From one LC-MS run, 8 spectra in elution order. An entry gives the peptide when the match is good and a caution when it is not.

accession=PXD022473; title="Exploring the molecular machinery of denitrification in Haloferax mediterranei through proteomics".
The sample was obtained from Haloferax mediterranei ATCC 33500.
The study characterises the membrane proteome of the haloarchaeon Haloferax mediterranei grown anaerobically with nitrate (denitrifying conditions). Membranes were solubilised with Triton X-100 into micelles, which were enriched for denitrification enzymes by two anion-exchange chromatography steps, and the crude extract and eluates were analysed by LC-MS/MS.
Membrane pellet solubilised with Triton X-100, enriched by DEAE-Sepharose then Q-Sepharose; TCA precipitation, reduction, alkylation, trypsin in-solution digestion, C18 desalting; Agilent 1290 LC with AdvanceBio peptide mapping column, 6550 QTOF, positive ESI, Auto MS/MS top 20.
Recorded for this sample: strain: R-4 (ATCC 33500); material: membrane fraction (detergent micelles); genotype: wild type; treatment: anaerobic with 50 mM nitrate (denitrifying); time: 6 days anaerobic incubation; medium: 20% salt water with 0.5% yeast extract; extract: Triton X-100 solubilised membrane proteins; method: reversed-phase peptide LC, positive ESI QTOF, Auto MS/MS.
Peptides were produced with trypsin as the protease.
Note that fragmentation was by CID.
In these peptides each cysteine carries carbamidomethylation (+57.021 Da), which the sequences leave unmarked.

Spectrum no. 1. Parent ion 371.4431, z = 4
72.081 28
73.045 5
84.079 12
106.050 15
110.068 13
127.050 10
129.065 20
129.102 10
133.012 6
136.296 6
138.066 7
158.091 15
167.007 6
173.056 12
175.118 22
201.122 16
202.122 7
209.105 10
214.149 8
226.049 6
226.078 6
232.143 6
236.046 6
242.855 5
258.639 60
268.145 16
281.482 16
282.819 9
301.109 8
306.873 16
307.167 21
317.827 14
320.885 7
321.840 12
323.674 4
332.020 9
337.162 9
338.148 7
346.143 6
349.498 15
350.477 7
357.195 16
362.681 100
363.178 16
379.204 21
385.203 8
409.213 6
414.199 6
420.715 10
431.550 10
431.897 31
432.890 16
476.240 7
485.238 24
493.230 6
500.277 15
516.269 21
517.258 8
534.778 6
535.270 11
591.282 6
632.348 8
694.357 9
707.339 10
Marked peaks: 72.081 = V immonium; 110.068 = H immonium; 158.091 = y1-NH3+; 173.056 = b2+; 175.118 = y1+; 301.109 = b3+; 338.148 = int. EAH; 357.195 = y3-H2O+; 385.203 = y6++; 414.199 = b4+; 420.715 = y7++; 476.240 = y8-H2O++; 485.238 = y8++; 534.778 = y9++; 632.348 = y5+
Candidate sequences:
- GDQIVEAHKEEAR via the M+1 peak: very strong

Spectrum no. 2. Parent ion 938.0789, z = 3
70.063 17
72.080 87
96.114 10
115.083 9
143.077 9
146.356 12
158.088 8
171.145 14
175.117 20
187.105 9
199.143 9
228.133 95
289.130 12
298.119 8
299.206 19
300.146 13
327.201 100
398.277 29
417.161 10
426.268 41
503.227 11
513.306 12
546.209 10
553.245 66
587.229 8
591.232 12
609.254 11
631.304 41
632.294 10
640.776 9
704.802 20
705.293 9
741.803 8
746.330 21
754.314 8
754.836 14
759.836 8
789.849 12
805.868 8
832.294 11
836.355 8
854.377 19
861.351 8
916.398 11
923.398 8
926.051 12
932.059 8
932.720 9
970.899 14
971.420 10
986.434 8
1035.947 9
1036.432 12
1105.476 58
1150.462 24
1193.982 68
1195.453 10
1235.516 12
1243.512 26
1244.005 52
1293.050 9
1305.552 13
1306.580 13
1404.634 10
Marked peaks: nothing assigned
Candidate sequences: no confident match

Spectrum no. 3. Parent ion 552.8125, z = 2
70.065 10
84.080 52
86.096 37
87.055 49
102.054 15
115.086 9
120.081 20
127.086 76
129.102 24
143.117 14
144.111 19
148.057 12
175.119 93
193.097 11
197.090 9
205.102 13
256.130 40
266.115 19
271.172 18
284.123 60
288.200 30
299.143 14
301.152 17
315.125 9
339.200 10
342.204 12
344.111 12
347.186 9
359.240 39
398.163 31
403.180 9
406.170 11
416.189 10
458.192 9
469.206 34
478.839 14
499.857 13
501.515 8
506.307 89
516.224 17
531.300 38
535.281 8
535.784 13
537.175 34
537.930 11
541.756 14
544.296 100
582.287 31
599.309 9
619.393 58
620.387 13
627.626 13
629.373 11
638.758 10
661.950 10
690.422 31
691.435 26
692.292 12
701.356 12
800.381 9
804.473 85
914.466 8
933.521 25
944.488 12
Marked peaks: 86.096 = L/I immonium; 87.055 = N immonium; 102.054 = E immonium; 120.081 = F immonium; 144.111 = a1+; 175.119 = y1+; 271.172 = y2-NH3+; 284.123 = b2-NH3+; 288.200 = y2+; 301.152 = b2+; 359.240 = y3+; 398.163 = b3-NH3+; 469.206 = b4-NH3+; 506.307 = y4+; 544.296 = precursor-NH3++; 582.287 = b5-NH3+; 599.309 = b5+; 619.393 = y5+; 690.422 = y6+; 800.381 = b7-NH3+; 804.473 = y7+; 933.521 = y8+
Candidate sequences:
- K[Carbamyl]ENALFALR: moderate
- [Carbamyl]-KENALFALR: very weak

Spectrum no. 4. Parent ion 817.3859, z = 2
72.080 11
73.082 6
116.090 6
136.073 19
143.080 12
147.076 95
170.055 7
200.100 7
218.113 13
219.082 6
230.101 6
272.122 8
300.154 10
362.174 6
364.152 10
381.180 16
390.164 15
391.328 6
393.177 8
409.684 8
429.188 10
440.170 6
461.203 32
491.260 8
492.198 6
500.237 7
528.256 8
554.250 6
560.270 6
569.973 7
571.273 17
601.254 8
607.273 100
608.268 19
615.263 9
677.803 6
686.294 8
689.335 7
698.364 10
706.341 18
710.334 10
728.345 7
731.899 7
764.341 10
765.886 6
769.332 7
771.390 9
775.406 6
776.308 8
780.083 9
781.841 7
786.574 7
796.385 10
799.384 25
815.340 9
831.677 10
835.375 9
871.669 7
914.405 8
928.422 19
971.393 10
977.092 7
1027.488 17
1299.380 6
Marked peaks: 72.080 = V immonium; 136.073 = Y immonium; 143.080 = b2+; 147.076 = y1+; 218.113 = y2+; 272.122 = b3+; 300.154 = int. DLA; 364.152 = y3-NH3+; 381.180 = y3+; 390.164 = int. PEY; 461.203 = int. PEYA; 500.237 = b5+; 571.273 = b6+; 607.273 = y5+; 686.294 = b7+; 706.341 = y6+; 771.390 = a8+; 799.384 = b8+; 835.375 = y7+; 928.422 = b9+; 1027.488 = b10+
Candidate sequences:
- AAEDLADIEVPEYAQ: very strong

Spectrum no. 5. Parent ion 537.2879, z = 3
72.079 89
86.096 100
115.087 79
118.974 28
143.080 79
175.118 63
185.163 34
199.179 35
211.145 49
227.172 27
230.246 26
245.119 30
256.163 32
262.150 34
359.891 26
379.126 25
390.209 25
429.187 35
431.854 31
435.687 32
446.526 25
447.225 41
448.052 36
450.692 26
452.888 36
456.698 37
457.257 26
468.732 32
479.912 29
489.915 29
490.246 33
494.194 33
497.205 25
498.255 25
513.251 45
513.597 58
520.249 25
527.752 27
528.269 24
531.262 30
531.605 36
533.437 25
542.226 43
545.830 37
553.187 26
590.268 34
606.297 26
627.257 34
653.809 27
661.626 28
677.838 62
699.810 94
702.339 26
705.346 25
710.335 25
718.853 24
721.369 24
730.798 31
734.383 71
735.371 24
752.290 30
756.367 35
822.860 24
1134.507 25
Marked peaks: nothing assigned
Candidate sequences: no reliable match

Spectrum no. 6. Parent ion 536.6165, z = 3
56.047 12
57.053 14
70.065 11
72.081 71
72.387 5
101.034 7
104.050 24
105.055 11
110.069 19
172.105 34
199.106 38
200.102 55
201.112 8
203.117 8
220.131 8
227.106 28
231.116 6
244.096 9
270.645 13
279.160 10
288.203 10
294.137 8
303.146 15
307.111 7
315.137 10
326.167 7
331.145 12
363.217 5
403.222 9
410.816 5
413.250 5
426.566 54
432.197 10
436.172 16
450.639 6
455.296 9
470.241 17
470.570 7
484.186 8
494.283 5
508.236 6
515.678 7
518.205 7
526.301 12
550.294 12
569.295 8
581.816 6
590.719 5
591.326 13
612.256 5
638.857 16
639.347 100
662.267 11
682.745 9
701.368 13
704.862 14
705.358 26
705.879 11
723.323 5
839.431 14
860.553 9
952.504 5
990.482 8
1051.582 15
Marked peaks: 70.065 = P immonium; 72.081 = V immonium; 101.034 = b1+; 104.050 = M immonium; 110.069 = H immonium; 172.105 = a2+; 200.102 = b2+; 231.116 = int. VM; 270.645 = y4++; 288.203 = y2+; 303.146 = a3+; 326.167 = int. PEV; 331.145 = b3+; 403.222 = y3+; 426.566 = y11+++; 470.241 = y12+++; 526.301 = y9++; 581.816 = y10-H2O++; 639.347 = y5+; 704.862 = y12++; 839.431 = y7+; 952.504 = y8+; 1051.582 = y9+
Candidate sequences:
- [Carbamyl]-GVMPEVIEAVHDLR: strong

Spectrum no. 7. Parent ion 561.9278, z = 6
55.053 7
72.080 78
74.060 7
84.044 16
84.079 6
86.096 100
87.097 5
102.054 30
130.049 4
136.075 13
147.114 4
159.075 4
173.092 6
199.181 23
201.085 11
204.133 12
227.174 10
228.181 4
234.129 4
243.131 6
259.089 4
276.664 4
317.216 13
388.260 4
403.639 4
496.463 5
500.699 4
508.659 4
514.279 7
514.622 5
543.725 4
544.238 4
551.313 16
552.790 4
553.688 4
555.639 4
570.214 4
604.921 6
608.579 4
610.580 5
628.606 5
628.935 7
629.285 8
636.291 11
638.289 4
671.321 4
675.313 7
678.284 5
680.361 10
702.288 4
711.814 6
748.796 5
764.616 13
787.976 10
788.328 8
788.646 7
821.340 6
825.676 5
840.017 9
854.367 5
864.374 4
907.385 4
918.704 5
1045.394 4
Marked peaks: 72.080 = V immonium; 74.060 = y1++; 84.044 = E-H2O immonium; 84.079 = K-NH3 immonium; 86.096 = L/I immonium; 102.054 = E immonium; 136.075 = Y immonium; 147.114 = y1+; 173.092 = int. EA-CO; 199.181 = a2+; 201.085 = int. EA; 204.133 = y2+; 227.174 = b2+; 243.131 = int. LE; 259.089 = int. EE; 317.216 = y3+; 388.260 = y4+; 551.313 = y5+; 604.921 = y16+++; 628.606 = y17+++; 628.935 = y17+++ isotope; 636.291 = b11++; 671.321 = b6+; 680.361 = y6+
Candidate sequences:
- ILEEGEEARDELVAEAEDHIDDAVEYAIGK, carrying a calcium ion in place of two protons (+37.947 Da) at an undetermined site: weak

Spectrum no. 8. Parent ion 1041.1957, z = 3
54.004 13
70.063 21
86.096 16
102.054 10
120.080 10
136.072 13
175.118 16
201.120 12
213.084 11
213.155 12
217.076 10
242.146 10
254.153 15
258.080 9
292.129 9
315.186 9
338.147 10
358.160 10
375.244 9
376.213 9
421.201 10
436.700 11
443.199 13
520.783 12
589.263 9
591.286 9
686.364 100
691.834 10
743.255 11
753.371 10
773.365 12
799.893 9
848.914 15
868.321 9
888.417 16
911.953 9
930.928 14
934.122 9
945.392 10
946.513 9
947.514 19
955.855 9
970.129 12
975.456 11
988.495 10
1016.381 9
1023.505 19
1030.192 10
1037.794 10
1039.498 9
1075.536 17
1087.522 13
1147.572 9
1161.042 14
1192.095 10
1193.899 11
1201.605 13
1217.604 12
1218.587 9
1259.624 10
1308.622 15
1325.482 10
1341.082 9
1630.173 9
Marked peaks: 70.063 = P immonium; 86.096 = L/I immonium; 102.054 = E immonium; 120.080 = F immonium; 175.118 = y1+; 358.160 = int. DEL; 421.201 = b4+; 686.364 = y6+; 799.893 = b19-H2O++; 930.928 = b21++; 946.513 = y8+; 947.514 = y8+ isotope; 1075.536 = y9+; 1087.522 = b24++; 1147.572 = y23++; 1161.042 = b25++; 1217.604 = b26++
Candidate sequences:
- TFATPHGGGGPGAGPVGVVDELAEFLPSPMVR via the M+2 peak: weak